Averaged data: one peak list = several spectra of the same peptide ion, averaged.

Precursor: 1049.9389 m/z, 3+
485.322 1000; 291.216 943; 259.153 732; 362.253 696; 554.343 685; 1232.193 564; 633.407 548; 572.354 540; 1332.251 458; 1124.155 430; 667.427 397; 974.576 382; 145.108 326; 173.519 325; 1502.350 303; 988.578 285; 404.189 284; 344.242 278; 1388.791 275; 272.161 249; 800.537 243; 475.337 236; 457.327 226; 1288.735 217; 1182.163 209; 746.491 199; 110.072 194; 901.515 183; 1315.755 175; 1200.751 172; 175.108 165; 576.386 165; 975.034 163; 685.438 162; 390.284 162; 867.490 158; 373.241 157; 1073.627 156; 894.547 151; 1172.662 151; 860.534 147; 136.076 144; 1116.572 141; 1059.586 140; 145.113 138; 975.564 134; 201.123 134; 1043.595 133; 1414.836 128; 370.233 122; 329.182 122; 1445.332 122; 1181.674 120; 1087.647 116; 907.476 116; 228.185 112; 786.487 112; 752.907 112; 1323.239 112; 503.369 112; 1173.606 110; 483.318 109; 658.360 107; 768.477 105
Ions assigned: [(291.216, "y1 +K(+144.10)"), (362.253, "y2 +A"), (475.337, "y3 +I"), (576.386, "y4 +T"), (633.407, "y5 +G"), (746.491, "y6 +L"), (860.534, "y7 +N"), (974.576, "y8 +N"), (1200.751, "y10 +LI"), (1414.836, "y12 +VD"), (894.547, "y14++ +TK(+144.10)"), (988.578, "y16++ +GM"), (1073.627, "y18++ +GI"), (1124.155, "y19++ +T"), (1181.674, "y20++ +D"), (1232.193, "y21++ +T"), (1288.735, "y22++ +I"), (1332.251, "y23++ +S"), (1388.791, "y24++ +L"), (1445.332, "y25++ +I"), (259.153, "b1 +(+144.10)-N"), (485.322, "b3 +IL"), (572.354, "b4 +S"), (685.438, "b5 +I"), (786.487, "b6 +T"), (901.515, "b7 +D"), (1059.586, "b9 +TG"), (1172.662, "b10 +I"), (867.490, "b14++"), (1323.239, "y23-H2O++"), (554.343, "b4-H2O"), (667.427, "b5-H2O"), (768.477, "b6-H2O"), (344.242, "a2"), (457.327, "a3"), (201.123, "int(LS)"), (272.161, "int(TGI)"), (329.182, "int(TGIG)"), (145.108, "tag ion"), (975.564, "y8 13C"), (1182.163, "y20++ 13C")]
Plausible peptides:
1. (+144.10)-NILSITDTGIGMTK(+144.10)VDLINNLGTIAK(+144.10) | 0.99
Mods: an iTRAQ 4-plex tag on the N-terminus, an iTRAQ 4-plex tag on K14 and an iTRAQ 4-plex tag on K26
Formula: C130[13C]9H243N34[15N]3O42S
Cleavages seen: 21 of 25
Order taken from the database: G11-M12, T13-K14, V15-D16

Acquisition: Species of origin: Plasmodium falciparum. The fragmentation method was HCD.